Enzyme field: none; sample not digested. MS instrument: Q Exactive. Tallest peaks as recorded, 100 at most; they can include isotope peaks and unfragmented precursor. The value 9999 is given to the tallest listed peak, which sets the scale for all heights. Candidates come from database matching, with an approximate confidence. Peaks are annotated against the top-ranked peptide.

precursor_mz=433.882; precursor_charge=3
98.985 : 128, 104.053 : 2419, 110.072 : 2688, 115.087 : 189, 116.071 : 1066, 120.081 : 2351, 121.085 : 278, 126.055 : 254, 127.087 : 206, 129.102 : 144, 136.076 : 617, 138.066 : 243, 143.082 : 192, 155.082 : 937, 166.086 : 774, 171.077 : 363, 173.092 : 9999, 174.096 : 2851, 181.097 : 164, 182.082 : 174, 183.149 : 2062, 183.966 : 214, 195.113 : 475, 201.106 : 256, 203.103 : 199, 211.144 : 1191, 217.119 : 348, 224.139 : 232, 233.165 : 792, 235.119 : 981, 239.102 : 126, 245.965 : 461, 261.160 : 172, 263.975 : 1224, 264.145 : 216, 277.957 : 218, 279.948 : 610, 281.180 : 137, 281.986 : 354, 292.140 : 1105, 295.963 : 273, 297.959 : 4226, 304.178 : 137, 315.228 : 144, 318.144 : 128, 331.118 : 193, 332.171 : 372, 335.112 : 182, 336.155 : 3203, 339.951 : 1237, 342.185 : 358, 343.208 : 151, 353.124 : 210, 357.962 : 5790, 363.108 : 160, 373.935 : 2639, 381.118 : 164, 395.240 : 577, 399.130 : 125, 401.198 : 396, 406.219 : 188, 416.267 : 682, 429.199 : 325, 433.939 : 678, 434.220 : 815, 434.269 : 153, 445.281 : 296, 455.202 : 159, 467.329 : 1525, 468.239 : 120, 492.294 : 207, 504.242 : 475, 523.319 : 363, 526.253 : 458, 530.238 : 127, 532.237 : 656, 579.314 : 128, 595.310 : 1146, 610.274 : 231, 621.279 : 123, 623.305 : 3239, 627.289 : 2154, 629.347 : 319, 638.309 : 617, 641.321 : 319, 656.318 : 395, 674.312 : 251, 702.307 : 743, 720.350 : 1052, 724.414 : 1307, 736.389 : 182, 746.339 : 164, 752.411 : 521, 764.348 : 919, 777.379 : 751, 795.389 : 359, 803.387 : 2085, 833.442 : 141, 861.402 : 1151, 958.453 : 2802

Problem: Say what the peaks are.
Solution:
y1 +Y 182.08
y2 +G 239.10
y3 +P 336.16
y5 +GH 530.24
y6 +P 627.29
y7 +H 764.35
y8 +P 861.40
y9 +P 958.45
b3 +MPL 342.19
y3-H2O 318.14
y4-H2O 455.20
a2 201.11
internal-HPG 292.14
internal-PPH 332.17
internal-HPGH 429.20
internal-PHPGH 526.25
internal-PPHPGH 623.31
imm(M) 104.05
imm(H) 110.07
imm(Y) 136.08

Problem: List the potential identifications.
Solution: MPLPPHPGHPGY
Reliability: 0.99

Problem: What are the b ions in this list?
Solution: b3.

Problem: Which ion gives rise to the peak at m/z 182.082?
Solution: mz=182.082; ion=y1; description=the last residue (Y), charge 1+

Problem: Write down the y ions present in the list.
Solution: y1, y2, y3, y5, y6, y7, y8 and y9.